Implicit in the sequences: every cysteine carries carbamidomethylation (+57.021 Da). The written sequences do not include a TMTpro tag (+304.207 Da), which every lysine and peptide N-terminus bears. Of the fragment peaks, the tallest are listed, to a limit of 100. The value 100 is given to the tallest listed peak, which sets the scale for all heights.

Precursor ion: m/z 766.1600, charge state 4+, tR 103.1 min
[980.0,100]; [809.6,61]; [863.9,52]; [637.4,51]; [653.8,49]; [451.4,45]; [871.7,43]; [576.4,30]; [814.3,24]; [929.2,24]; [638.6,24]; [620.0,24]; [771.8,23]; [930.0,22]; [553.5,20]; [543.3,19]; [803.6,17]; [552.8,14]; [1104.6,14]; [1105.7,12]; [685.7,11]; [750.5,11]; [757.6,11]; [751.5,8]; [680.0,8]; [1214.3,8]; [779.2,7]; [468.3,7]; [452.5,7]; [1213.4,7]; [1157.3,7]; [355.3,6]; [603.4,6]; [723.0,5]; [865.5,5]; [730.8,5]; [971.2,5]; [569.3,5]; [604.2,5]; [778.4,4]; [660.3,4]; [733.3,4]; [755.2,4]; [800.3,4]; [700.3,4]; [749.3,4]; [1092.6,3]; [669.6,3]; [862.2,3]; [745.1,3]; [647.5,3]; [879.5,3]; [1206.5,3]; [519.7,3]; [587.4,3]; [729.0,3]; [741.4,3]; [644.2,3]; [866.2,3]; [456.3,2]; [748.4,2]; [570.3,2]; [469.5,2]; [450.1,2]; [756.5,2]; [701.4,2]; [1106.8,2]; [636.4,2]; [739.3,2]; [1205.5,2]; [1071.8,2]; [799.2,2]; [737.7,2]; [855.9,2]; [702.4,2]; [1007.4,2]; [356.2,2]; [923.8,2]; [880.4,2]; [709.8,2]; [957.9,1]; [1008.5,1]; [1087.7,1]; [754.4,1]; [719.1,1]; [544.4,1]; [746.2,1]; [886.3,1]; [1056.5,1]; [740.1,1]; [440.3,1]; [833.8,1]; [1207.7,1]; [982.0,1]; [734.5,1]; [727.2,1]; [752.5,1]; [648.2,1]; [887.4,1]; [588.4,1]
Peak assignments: 451.4 (y(1) +K), 637.4 (y(2) +W), 750.5 (y(3) +L), 1104.6 (y(6) +PQE), 552.8 (y(6)++), 685.7 (b(11)++), 778.4 (b(12)++ +W), 814.3 (b(13)++ +A), 863.9 (b(14)++ +V), 929.2 (b(15)++ +M), 452.5 (y(1) 13C), 1105.7 (y(6) 13C)
Proposed sequence: NRPPGAADNTAWAVMTPQELWK 99%
Mods: only the fixed ones | Chemical formula: C125[13C]14H215N33[15N]4O38S | Calculated mass: 3060.6101 Da | Mass error: +0.3 ppm | Explained intensity: 29% | Protein match: Clustered mitochondria protein homolog (CLUH, O75153) | Position in protein: 875-896 | Organism: Homo sapiens | Precursor neutral mass: 3060.611 Da | Residues whose order the peaks leave open: N1-A11, P17-E19

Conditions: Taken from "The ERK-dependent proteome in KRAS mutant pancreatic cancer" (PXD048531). This one is from Homo sapiens. Sample conditions: material: cultured cells; health: pancreatic ductal adenocarcinoma (KRAS mutant); extract: total peptides (global proteome); multiplexed conditions: SCH772984 1 uM vs vehicle (DMSO), 1 h and 24 h; fraction: 15. The proteins had been digested by trypsin. Run on Orbitrap Fusion Lumos, fragmented with CID. Fragment m/z values are accurate only to about 0.5.